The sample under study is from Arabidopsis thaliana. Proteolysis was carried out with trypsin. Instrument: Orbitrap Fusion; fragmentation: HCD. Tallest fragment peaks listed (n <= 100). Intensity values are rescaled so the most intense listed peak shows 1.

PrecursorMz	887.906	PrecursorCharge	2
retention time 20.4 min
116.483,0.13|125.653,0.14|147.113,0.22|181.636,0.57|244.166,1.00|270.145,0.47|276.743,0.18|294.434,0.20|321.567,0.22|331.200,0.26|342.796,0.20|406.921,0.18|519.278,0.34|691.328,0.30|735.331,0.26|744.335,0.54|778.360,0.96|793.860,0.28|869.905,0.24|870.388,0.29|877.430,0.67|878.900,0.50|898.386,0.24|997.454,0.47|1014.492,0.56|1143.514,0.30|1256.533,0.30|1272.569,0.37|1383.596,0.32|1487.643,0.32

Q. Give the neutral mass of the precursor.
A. It comes to 1773.797 Da, via (m/z − 1.00728) × 2.

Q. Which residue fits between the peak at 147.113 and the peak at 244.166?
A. With a residue mass of 97.053, proline (P) matches the gap of 97.053.

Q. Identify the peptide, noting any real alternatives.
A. STVSQEEHVSGDTSSPK
Assignment confidence: confident, 99%

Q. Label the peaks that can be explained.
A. 147.113 y1, 244.166 y2, 270.145 b3-H2O, 331.200 y3, 519.278 y5, 691.328 y7, 735.331 y14-H2O 2+, 744.335 y14 2+, 778.360 y8, 793.860 y15 2+, 877.430 y9, 878.900 p-H2O 2+, 898.386 b8, 997.454 b9, 1014.492 y10, 1143.514 y11, 1256.533 b12, 1272.569 y12, 1383.596 y13-NH3, 1487.643 y14

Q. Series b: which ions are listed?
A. b8, b9 and b12.

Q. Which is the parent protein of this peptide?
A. Brefeldin A-inhibited guanine nucleotide-exchange protein 5 (BIG5, F4IXW2), residues 244 to 260; the same sequence is also encoded elsewhere (other genes: 4).